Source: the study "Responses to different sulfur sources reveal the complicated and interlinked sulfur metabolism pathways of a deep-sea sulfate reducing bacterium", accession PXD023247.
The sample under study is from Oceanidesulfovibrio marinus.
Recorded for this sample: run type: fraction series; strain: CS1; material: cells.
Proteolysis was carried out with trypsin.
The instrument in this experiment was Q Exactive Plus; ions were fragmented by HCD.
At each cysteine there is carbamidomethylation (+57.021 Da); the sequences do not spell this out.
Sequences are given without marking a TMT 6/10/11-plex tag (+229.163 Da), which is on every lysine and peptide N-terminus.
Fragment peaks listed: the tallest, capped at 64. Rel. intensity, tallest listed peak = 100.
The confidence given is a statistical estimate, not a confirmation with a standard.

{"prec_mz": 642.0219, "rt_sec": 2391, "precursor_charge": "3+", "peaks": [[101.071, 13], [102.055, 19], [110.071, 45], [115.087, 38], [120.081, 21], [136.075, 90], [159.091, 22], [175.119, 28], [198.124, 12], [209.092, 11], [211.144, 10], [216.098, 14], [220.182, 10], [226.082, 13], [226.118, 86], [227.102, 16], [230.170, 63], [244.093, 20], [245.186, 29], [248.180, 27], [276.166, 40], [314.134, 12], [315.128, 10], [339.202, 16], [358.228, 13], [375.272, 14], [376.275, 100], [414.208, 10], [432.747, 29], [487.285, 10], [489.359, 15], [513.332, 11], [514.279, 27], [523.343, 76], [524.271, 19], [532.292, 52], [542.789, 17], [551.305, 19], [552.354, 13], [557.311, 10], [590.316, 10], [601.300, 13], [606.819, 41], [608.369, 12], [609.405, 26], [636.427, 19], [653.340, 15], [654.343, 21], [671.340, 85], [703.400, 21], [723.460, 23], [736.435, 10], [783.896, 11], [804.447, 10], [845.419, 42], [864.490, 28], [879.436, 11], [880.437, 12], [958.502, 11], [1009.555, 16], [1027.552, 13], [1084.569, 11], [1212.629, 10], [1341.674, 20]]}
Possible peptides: {"SGSAPTDLNESLFK": 0.99}
PTMs: only the fixed ones
Chemical formula: C79[13C]8H140N18[15N]2O28
Precursor error: +4.3 ppm
Share of listed intensity explained: 30%
Bonds covered: 7 of 13
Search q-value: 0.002
Protein match: DNA-directed RNA polymerase subunit alpha (rpoA, A0A6P1ZEJ3)
Protein positions: 252-265
Interpreted peaks:
imm(E) 102.055
imm(F) 120.081
internal GSA 216.098
whole tag 230.170
internal PTD 314.134
y1+ 376.275
b4-H2O+ 514.279
y2+ 523.343
b4+ 532.292
y3+ 636.427
y4+ 723.460
b7+ 845.419
b8+ 958.502